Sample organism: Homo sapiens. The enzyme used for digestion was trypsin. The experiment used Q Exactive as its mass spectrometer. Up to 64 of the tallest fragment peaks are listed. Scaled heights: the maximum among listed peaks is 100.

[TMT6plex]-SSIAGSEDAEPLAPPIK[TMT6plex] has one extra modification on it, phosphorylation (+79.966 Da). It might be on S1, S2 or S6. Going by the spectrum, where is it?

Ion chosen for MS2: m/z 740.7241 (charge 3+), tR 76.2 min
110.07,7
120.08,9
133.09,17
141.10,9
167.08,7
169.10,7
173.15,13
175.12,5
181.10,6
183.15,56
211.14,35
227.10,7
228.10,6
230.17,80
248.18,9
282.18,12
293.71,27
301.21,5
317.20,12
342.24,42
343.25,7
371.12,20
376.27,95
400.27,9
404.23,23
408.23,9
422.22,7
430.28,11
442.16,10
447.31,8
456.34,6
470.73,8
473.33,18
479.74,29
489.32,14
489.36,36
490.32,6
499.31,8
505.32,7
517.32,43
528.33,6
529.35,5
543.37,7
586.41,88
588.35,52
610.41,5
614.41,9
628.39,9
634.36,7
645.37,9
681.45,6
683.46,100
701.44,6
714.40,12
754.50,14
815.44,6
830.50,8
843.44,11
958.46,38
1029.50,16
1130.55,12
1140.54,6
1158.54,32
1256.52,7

S6 carries the modification: [TMT6plex]-SSIAGS[Phospho]EDAEPLAPPIK[TMT6plex]. Take b2 at 404.23, b3 at 517.32 and b4 at 588.35: this evidence fits S6 and not S2. Agreement with b2 at 404.23, b3 at 517.32 and b4 at 588.35 is found for S6 but not for S1.

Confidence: 0.99
Matched peaks:
141.10: int(AP-CO)
169.10: int(AP)
183.15: int(PL-CO)
211.14: int(PL)
227.10: int(EP)
230.17: intact tag
282.18: int(PLA)
293.71: y3++
317.20: b1
342.24: y4++
376.27: y1
404.23: b2
489.32: a3
489.36: y2
499.31: b3-H2O
517.32: b3
586.41: y3
588.35: b4
645.37: b5
683.46: y4
714.40: b6-H3PO4
754.50: y5
843.44: b7-H3PO4
958.46: b8-H3PO4
1029.50: b9-H3PO4
1158.54: b10-H3PO4
1256.52: b10